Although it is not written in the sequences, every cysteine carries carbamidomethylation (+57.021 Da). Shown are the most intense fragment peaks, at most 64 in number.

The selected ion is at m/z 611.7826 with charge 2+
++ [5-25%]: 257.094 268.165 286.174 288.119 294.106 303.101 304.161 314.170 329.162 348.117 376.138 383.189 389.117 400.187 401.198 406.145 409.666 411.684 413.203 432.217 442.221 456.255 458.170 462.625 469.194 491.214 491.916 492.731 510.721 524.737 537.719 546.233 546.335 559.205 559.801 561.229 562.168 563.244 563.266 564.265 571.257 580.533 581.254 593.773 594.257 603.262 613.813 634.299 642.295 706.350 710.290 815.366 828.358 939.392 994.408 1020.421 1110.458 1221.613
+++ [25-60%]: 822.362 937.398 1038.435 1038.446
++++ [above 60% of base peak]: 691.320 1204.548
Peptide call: LATDMGAMQER [confident, 99%]
Modified residues: none
Formula: C48H83N15O18S2
Precursor mass error: +2.0 ppm
Explained intensity: 48%
Bond coverage: 8 of 10
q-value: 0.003
Measured neutral mass: 1221.551 Da
Termini: one end was not made by the enzyme
Order not shown by the fragments: L1-A2, E10-R11
Interpreted peaks: 268.165 b(3)-H2O | 286.174 b(3) | 288.119 int. ATD | 304.161 y(2) | 383.189 b(4)-H2O | 401.198 b(4) | 411.684 y(7)++ | 432.217 y(3) | 469.194 y(8)++ | 510.721 y(9)-H2O++ | 546.233 y(4)-NH3 | 563.266 y(4) | 571.257 b(6)-H2O | 603.262 precursor-NH3++ | 634.299 y(5) | 642.295 b(7)-H2O | 691.320 y(6) | 822.362 y(7) | 937.398 y(8) | 1020.421 y(9)-H2O | 1038.435 y(9)

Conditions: The sample was obtained from Brucella abortus. Sample details: material: cell lysate; extract: Strep-tag affinity pull-down of MpcA (MagStrep XT beads). Proteolysis was carried out with trypsin. MS used: timsTOF Pro.